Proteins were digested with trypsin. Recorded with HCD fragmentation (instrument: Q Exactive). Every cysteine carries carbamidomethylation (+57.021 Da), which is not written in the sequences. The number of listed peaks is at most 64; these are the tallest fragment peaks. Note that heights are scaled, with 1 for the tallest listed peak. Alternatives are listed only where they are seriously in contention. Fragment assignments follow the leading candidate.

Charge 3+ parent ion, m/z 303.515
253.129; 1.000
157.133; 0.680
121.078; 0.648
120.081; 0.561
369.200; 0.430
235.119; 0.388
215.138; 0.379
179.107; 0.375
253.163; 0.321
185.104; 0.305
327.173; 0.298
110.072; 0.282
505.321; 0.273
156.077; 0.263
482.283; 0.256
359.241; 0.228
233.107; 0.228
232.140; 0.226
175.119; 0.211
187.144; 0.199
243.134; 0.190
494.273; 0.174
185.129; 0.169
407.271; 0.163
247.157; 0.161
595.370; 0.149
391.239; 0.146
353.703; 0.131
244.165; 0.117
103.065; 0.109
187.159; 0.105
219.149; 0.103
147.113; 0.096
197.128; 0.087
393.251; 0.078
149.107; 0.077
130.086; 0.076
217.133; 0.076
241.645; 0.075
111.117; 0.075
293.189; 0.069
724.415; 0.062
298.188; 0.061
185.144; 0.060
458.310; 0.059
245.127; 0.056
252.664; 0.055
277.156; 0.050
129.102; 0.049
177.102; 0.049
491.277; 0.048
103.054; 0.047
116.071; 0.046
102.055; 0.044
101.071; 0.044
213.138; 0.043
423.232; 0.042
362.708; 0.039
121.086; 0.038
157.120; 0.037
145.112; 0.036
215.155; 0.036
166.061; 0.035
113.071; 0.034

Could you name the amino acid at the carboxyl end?
That is arginine (R).

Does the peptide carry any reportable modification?
No, there is none to report.

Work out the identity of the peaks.
m/z 175.119: y1
m/z 232.140: y2
m/z 369.200: y3
m/z 185.104: y3²⁺
m/z 482.283: y4
m/z 241.645: y4²⁺
m/z 595.370: y5
m/z 298.188: y5²⁺
m/z 724.415: y6
m/z 362.708: y6²⁺
m/z 185.129: b2
m/z 353.703: y6-H2O²⁺
m/z 157.133: a2
m/z 102.055: immonium E
m/z 110.072: immonium H

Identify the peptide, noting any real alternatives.
ALELIHGR
Probability correct: 99%

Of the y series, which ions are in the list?
y1, y2, y3, y4, y5 and y6.